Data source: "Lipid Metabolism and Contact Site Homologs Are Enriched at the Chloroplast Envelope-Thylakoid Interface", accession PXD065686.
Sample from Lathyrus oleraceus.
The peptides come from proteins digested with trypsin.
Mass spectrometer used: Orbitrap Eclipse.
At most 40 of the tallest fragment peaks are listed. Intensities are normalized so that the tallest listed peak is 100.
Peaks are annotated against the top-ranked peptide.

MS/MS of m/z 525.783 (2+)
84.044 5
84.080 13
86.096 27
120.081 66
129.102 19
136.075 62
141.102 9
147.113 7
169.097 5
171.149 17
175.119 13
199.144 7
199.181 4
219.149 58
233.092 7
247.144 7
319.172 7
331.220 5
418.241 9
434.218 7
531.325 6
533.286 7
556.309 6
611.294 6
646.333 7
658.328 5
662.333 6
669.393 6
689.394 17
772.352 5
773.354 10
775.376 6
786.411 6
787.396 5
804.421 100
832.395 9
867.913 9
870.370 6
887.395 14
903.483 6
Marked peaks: 175.119 is y1, 319.172 is y3, 418.241 is y4, 531.325 is y5, 689.394 is y7, 804.421 is y8, 903.483 is y9, 247.144 is b2, 786.411 is y8-H2O, 787.396 is y8-NH3, 219.149 is a2, 86.096 is imm. L/I, 120.081 is imm. F
Suggested sequence: FVN(+0.98)GTIVGSR
Conf.: 99%
Competing matches: n/a
Modified residues: deamidation on N3
Formula: C46H75N13O15
Calculated monoisotopic mass: 1049.5506 Da
Intensity explained: 55%
Bonds covered: 7 of 9
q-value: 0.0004